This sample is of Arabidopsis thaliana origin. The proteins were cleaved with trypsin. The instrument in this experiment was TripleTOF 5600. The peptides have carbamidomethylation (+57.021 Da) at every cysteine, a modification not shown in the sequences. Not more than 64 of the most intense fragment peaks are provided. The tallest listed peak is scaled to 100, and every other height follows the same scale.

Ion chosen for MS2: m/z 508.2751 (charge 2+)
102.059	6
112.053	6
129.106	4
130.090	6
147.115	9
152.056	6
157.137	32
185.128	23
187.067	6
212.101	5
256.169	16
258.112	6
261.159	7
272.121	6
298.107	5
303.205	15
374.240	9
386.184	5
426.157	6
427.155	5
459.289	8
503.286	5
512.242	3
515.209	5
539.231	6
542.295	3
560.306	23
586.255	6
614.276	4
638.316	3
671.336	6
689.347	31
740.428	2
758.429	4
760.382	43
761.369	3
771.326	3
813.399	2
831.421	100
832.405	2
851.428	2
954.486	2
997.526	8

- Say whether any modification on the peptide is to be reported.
  No.

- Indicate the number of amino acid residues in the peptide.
  Residue count: 11.

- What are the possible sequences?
  ALAAEGEAGVK
Est. probability: 99%

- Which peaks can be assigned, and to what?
  y1 147.115
y3 303.205
y4 374.240
y5 503.286
y6 560.306
y7 689.347
y8 760.382
y9 831.421
b2 185.128
b3 256.169
y6-H2O 542.295
y7-H2O 671.336
y9-H2O 813.399
b10-H2O 851.428

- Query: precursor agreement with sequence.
  Since the calculated m/z is 508.2746, the error works out to +1.1 ppm.

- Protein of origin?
  Glycolate oxidase 2 (GLO2, Q9LRS0), residues 314 to 324; number of other genes with the same peptide: 4.